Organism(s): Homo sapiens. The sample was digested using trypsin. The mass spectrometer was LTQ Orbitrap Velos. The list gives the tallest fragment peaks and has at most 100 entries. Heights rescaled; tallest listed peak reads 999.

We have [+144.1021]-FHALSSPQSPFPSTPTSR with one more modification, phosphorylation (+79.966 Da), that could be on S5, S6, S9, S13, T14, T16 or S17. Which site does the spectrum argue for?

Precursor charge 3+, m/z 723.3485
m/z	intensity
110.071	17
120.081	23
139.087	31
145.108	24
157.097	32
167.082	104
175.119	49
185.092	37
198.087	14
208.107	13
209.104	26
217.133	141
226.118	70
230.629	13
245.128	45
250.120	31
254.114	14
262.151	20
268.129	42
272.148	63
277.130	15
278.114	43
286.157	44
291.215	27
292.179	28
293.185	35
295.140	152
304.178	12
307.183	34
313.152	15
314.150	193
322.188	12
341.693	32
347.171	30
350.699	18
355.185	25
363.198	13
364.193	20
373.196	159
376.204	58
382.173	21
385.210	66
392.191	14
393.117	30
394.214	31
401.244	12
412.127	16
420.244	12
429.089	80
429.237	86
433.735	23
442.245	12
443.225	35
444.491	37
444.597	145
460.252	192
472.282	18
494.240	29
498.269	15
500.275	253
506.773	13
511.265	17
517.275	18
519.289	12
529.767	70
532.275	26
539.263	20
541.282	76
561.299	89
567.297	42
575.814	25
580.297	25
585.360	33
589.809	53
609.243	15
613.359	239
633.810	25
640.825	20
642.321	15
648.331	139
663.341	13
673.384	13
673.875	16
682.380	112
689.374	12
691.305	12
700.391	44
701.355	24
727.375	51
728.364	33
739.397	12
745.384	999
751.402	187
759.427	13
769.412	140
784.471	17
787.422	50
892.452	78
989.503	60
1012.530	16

Checked against b6^2 at 394.214, b6 at 787.422 and b8 at 1012.530: S9 fits, no fit for S6. What is seen for b6^2 at 394.214, b5 at 700.391 and b6 at 787.422 fits S9 and does not fit S5. Evidence: y7^2 at 373.196, y6 at 648.331 and y7 at 745.384. Fits S9. Does not fit S13. Site = S9; peptide = [+144.1021]-FHALSSPQS[+79.9663]PFPSTPTSR.

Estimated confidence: 0.99
Fragment assignments: y1 +R 175.119 | y2 +S 262.151 | y3 +T 363.198 | y4 +P 460.252 | y4^2 230.629 | y5 +T 561.299 | y6 +S 648.331 | y7 +P 745.384 | y7^2 373.196 | y8 +F 892.452 | y9 +P 989.503 | y12^2 +PQS[+79.9663] 691.305 | b1 +[+144.1021]-F 292.179 | b2 +H 429.237 | b3 +A 500.275 | b4 +L 613.359 | b4^2 307.183 | b5 +S 700.391 | b5^2 350.699 | b6 +S 787.422 | b6^2 394.214 | b8 +PQ 1012.530 | b8^2 506.773 | y4-H2O 442.245 | y4-NH3 443.225 | y5-H2O^2 272.148 | y7-H2O 727.375 | y7-NH3 728.364 | y7-H2O^2 364.193 | y10-H3PO4^2 529.767 | y12-H3PO4^2 642.321 | b5-H2O 682.380 | b5-H2O^2 341.693 | b6-H2O 769.412 | b6-H2O^2 385.210 | b7-H2O^2 433.735 | b9-H3PO4^2 541.282 | b10-H3PO4^2 589.809 | b11-H3PO4^2 663.341 | a2 401.244 | a3 472.282 | a4 585.360 | a6 759.427 | int(SP-CO) 157.097 | int(SP-H2O) 167.082 | int(SP) 185.092 | int(HA) 209.104 | int(PF-CO) 217.133 | int(PQ) 226.118 | int(PF) 245.128 | int(SPQ-H2O) 295.140 | int(SPQ) 313.152 | int(HAL) 322.188 | int(PQS[+79.9663]) 393.117 | int(S[+79.9663]PF) 412.127 | immonium H 110.071 | immonium F 120.081 | intact tag 145.108